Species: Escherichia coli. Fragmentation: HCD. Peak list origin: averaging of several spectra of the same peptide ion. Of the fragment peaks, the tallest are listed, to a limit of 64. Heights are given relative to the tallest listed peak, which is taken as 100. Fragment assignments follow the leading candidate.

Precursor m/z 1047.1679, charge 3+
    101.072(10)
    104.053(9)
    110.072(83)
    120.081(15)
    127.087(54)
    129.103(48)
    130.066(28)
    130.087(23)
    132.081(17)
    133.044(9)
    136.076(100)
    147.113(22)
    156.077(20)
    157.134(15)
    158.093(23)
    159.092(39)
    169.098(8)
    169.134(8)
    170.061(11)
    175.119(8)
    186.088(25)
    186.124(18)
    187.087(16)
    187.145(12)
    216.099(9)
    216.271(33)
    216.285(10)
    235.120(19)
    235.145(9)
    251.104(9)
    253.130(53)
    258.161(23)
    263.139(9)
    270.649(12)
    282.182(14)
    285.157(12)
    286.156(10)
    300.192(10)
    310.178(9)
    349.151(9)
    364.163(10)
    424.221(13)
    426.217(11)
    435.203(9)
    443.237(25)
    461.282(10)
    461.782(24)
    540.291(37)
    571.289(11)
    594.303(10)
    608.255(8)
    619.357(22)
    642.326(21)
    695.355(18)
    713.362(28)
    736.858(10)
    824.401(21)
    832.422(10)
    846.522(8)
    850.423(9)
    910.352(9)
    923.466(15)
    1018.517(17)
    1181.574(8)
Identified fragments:
mz,ion
147.11,y1
310.18,y2
424.22,y4
571.29,y5
642.33,y6
713.36,y7
850.42,y8
1018.52,y10
1181.57,y11
129.10,y1-H2O
130.09,y1-NH3
101.07,imm Q
104.05,imm M
110.07,imm H
120.08,imm F
133.04,imm C(cam)
136.08,imm Y
159.09,imm W
Interpretation: MGRGIQAGRVWTNC[+57.0215]YHAYPAHAAFGGYK - high
Molecular formula: C141H203N43O36S2
Monoisotopic mass: 3138.4817 Da
Bond coverage: 9 of 27
Residues whose order the peaks leave open: M1-A17, P19-A20